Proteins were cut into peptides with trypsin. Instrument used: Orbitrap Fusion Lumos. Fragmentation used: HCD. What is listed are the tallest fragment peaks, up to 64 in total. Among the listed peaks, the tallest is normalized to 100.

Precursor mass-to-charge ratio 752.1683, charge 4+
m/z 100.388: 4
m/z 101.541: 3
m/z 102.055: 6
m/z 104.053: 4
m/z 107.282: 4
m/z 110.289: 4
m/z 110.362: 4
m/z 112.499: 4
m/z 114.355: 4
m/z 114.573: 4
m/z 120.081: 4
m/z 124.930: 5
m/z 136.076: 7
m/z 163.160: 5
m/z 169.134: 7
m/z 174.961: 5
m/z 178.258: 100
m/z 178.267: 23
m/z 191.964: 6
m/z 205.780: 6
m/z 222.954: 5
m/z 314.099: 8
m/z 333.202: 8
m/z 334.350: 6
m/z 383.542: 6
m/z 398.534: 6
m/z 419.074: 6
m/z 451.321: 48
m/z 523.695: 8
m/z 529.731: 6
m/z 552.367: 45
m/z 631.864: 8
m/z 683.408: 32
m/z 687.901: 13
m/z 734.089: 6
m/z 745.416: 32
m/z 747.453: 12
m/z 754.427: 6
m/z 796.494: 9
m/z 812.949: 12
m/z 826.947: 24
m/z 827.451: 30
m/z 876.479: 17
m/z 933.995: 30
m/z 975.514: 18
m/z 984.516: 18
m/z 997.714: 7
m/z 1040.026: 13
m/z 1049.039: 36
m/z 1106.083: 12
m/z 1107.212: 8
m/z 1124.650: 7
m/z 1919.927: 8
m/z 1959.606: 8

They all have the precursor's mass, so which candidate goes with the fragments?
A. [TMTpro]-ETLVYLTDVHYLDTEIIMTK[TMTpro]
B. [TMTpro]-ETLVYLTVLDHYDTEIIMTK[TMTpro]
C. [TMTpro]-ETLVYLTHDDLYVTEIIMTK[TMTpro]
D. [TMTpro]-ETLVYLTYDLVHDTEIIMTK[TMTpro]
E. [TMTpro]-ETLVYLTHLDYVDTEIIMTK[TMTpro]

Candidate E. Matching b and y ions: 10 for A, 10 for B, 9 for C, 10 for D and 13 for E.

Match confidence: 0.99
Peak annotations: 102.055 imm(E), 104.053 imm(M), 136.076 imm(Y), 333.202 y3-H2O++, 451.321 y1, 552.367 y2, 683.408 y3, 687.901 b9++, 745.416 b10++, 747.453 b4, 796.494 y4, 826.947 b11++, 827.451 b11++ isotope, 876.479 b12++, 933.995 b13++, 975.514 b14-H2O++, 984.516 b14++, 1040.026 b15-H2O++, 1049.039 b15++, 1124.650 b7